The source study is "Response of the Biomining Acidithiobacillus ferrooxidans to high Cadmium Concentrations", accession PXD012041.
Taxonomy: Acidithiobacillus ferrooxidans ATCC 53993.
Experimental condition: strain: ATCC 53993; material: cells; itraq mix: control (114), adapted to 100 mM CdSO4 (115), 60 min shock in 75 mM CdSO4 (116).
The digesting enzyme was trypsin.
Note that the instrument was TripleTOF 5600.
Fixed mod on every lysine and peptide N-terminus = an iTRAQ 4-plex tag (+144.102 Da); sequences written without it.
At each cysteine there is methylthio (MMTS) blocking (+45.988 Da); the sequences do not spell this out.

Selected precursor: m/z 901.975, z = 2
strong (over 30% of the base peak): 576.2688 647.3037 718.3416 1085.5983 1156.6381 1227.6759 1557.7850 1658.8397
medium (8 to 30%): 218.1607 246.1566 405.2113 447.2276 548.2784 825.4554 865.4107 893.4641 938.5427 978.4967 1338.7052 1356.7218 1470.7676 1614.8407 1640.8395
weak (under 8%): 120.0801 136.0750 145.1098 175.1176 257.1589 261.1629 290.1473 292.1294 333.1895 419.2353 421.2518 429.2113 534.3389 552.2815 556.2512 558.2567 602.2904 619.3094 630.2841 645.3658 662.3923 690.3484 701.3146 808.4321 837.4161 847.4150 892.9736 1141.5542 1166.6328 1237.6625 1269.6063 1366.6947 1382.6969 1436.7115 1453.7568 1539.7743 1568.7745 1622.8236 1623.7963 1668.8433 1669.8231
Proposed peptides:
- TSNEAAFLYQLFVR | 0.99
Modifications: only the fixed ones
Formula: C81[13C]3H127N20[15N]O23
Share of listed intensity explained: 78%
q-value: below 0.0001
Residues the ladder does not order: F12-V13
Peak identities: imm. F 120.0801 | imm. Y 136.0750 | cleaved tag 145.1098 | y1 175.1176 | a1 218.1607 | b1 246.1566 | y2-17 257.1589 | int(AAF) 290.1473 | b2 333.1895 | int(LYQ) 405.2113 | a3 419.2353 | y3 421.2518 | b3-18 429.2113 | b3 447.2276 | y4 534.3389 | a4 548.2784 | b4-18 558.2567 | b4 576.2688 | a5 619.3094 | b5-17 630.2841 | y5-17 645.3658 | b5 647.3037 | y5 662.3923 | a6 690.3484 | b6-17 701.3146 | b6 718.3416 | y6-17 808.4321 | y6 825.4554 | a7 837.4161 | b7 865.4107 | precursor-18^2+ 892.9736 | precursor-17^2+ 893.4641 | y7 938.5427 | b8 978.4967 | y8 1085.5983 | b9 1141.5542 | y9 1156.6381 | y10 1227.6759 | b10 1269.6063 | y11-18 1338.7052 | y11 1356.7218 | b11 1382.6969 | y12 1470.7676 | y13-18 1539.7743 | y13 1557.7850